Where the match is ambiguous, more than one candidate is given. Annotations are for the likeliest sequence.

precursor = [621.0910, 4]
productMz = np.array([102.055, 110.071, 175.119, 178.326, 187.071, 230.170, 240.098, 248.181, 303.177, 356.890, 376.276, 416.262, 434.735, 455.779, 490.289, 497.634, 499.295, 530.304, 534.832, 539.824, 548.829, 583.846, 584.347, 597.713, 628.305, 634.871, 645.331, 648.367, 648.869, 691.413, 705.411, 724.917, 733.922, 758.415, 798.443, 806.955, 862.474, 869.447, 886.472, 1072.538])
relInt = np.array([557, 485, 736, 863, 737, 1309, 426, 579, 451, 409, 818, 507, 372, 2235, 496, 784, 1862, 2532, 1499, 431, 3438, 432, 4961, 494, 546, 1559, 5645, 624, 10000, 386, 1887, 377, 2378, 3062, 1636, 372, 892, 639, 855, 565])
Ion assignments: imm(E) 102.055 | imm(H) 110.071 | y1 175.119 | internal-AD 187.071 | whole tag 230.170 | y2 303.177 | y3 416.262 | y7-18^2 434.735 | b4^2 455.779 | b5-18^2 490.289 | b5^2 499.295 | y4 530.304 | b6-18^2 539.824 | b6^2 548.829 | b7^2 584.347 | y5-17 628.305 | y5 645.331 | b8^2 648.869 | b9^2 705.411 | b10-18^2 724.917 | b10^2 733.922 | y6 758.415 | b11^2 798.443 | b12^2 862.474 | y7-17 869.447 | y7 886.472 | y9 1072.538
Sequence: [+229.1629]-K[+229.1629]HADSVAELGEQIDNLQR
Confidence: almost certain, 99%
PTMs: a TMT 6/10/11-plex tag on the N-terminus and a TMT 6/10/11-plex tag on K1
Chemical formula: C100[13C]8H179N29[15N]2O35
Monoisotopic mass: 2480.3389 Da
Backbone bonds with an ion: 14 of 17
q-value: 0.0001
Precursor neutral mass: 2480.335 Da
Residues whose order the peaks leave open: K1-D4

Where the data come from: The sample analysed here came from Mus musculus. Conditions of this sample: strain: C57BL/6J; material: quadriceps muscle; extract: TiO2 phosphopeptide enrichment (acetyl-lysine flow-through); sex: male; mixed groups: young, aged, aged + Corylin, pooled reference. Peptides were generated by digestion with trypsin. Tandem mass spectra were obtained on Orbitrap Fusion Lumos.